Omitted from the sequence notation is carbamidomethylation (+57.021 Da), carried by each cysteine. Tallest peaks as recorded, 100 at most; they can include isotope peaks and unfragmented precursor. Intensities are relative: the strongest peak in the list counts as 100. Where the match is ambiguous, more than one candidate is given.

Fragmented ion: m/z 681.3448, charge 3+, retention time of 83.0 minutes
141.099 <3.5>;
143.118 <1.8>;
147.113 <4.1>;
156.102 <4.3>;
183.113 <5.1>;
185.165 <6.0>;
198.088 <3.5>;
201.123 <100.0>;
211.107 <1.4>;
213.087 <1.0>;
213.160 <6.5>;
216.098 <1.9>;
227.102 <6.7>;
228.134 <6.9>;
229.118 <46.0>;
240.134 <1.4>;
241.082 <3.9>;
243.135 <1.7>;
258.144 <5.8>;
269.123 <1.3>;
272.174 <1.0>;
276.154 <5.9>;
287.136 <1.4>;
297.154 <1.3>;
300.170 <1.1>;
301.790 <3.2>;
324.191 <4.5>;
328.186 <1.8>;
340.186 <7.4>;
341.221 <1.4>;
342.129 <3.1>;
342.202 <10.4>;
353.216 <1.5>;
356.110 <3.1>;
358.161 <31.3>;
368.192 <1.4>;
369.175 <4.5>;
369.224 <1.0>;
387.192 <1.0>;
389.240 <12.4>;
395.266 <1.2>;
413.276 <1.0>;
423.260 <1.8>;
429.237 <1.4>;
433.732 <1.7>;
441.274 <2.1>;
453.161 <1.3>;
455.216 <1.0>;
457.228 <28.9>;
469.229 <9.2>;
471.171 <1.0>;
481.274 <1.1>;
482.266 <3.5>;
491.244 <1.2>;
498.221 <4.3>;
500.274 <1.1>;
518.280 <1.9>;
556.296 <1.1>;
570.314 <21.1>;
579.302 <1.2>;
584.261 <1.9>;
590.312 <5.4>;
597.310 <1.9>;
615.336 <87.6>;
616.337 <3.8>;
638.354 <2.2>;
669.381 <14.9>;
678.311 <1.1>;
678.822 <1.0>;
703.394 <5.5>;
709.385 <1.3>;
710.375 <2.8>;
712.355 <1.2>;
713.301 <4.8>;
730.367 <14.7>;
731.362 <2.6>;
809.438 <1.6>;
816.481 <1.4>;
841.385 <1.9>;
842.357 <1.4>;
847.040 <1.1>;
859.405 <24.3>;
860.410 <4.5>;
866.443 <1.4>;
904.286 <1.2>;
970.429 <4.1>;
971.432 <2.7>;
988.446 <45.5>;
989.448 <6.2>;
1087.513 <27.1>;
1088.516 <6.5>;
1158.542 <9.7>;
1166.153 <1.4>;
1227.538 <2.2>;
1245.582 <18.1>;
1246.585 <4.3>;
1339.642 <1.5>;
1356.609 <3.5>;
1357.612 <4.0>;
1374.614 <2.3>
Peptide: DIEVLVQSAVEEDPELEK - almost certain
Modifications: none | Calculated monoisotopic mass: 2041.0103 Da | Precursor mass error: +1.1 ppm | Share of listed intensity explained: 85% | From protein: EB1 C-terminal domain-containing protein (SMACR_06655, A0A8S8ZU95) | Location: 151-168
Annotation: y1 = 147.113, internal VL-CO = 185.165, internal QS-H2O = 198.088, a2 = 201.123, b2-H2O = 211.107, internal DP = 213.087, internal VL = 213.160, internal QS = 216.098, internal PE = 227.102, internal VQ = 228.134, b2 = 229.118, internal IE = 243.135, y2-H2O = 258.144, internal QSA-H2O = 269.123, y2 = 276.154, internal QSA = 287.136, internal IEV-H2O = 324.191, internal PEL = 340.186, internal LVQ = 341.221, internal EDP = 342.129, internal IEV = 342.202, b3 = 358.161, y3 = 389.240, a4 = 429.237, internal DPEL = 455.216, b4 = 457.228, internal PELE = 469.229, internal EEDP = 471.171, y4-H2O = 500.274, y4 = 518.280, b5 = 570.314, y5 = 615.336, y5 13C = 616.337, b6 = 669.381, y12-H2O++ = 678.311, y6-H2O = 712.355, y6 = 730.367, y7-H2O = 841.385, y7 = 859.405, y7 13C = 860.410, y8-H2O = 970.429, y8-H2O 13C = 971.432, y8 = 988.446, y8 13C = 989.448, y9 = 1087.513, y9 13C = 1088.516, y10 = 1158.542, y11 = 1245.582, y11 13C = 1246.585, y12-NH3 = 1356.609, y12-NH3 13C = 1357.612

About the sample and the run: Biological source: Sordaria macrospora. Recorded for this sample: strain: R19027 (wild type); genotype: wild type; genome: PRJNA391581; material: mycelium; time: 7 days; medium: BMM liquid medium; method: trypsin digestion, pH 8. Proteolytic enzyme: trypsin.